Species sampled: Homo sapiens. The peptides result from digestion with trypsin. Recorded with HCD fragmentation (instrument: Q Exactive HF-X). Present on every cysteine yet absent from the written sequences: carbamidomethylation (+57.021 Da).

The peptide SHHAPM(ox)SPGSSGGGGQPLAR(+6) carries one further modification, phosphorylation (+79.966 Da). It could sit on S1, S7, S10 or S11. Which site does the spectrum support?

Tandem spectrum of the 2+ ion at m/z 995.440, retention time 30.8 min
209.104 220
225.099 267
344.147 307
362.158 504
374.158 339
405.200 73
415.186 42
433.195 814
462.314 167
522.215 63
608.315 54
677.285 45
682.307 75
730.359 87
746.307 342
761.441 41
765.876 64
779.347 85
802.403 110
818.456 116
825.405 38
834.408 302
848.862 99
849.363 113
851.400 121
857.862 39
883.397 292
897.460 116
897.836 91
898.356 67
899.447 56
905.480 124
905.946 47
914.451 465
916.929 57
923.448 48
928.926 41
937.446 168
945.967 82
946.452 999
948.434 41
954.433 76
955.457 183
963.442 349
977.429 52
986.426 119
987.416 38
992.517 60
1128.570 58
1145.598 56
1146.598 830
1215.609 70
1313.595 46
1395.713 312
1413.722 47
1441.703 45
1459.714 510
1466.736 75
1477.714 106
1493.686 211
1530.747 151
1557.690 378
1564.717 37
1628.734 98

y11 at 992.517 and y13 at 1146.598 will fit S7 but will not fit S10. S7, not S11, is consistent with y10 at 905.480, y11 at 992.517 and y13 at 1146.598. The fragment evidence, b3 at 362.158, b4 at 433.195 and y16 at 1557.690, agrees with S7 but not with S1. The modification resides on S7; written in full, SHHAPM(ox)S(ph)PGSSGGGGQPLAR(+6).

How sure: 0.99
Marked peaks:
209.10: int HA
225.10: b2
344.15: b3-18
362.16: b3
405.20: a4
415.19: b4-18
433.20: b4
462.31: y4
608.32: y14-98^2
677.29: b6
730.36: y16-98^2
746.31: b7-98
761.44: y8
765.88: y17-98^2
779.35: y16^2
818.46: y9
834.41: y18-98^2
851.40: y18-64^2
883.40: y18^2
905.48: y10
946.45: parent-98^2
963.44: parent-64^2
986.43: parent-18^2
987.42: b10-98
992.52: y11
1146.60: y13
1215.61: y14-98
1313.60: y14
1459.71: y16-98
1493.69: y16-64
1530.75: y17-98
1557.69: y16
1564.72: y17-64
1628.73: y17